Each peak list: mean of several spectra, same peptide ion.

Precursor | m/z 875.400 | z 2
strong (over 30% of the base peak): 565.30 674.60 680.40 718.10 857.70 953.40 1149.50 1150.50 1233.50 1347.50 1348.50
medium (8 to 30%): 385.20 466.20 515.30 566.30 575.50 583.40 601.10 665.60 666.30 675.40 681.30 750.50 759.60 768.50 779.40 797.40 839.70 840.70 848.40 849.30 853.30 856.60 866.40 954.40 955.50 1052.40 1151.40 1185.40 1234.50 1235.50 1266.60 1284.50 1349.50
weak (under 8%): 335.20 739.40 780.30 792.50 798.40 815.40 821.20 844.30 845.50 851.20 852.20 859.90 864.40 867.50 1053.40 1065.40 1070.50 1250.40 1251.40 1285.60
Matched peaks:
m/z 335.20: y2
m/z 385.20: b4-H2O
m/z 466.20: y3
m/z 565.30: y4
m/z 566.30: y4 isotope
m/z 575.50: y9++
m/z 583.40: b6-H2O
m/z 674.60: y11++
m/z 680.40: y5
m/z 681.30: y5 isotope
m/z 718.10: y12++
m/z 768.50: y13++
m/z 779.40: b8-H2O
m/z 780.30: b8-H2O isotope
m/z 797.40: b8
m/z 798.40: b8 isotope
m/z 848.40: y6-H2O
m/z 953.40: y7
m/z 954.40: y7 isotope
m/z 1052.40: y8
m/z 1053.40: y8 isotope
m/z 1070.50: b10
m/z 1149.50: y9
m/z 1150.50: y9 isotope
m/z 1185.40: b11
m/z 1233.50: y10-NH3
m/z 1234.50: y10-NH3 isotope
m/z 1266.60: b12-H2O
m/z 1284.50: b12
m/z 1285.60: b12 isotope
m/z 1347.50: y11
m/z 1348.50: y11 isotope
Candidate sequences:
- VDTSPTPVSWDVMC[+57.0215]R: confident
Modifications: carbamidomethylation on C14 | Theoretical neutral mass: 1748.7862 Da | Explained intensity: 70% | Cleavages seen: 10 of 14

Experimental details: Species of origin: Rattus norvegicus. Fragmentation was carried out by CID. Fragment tolerance: 0.5 m/z.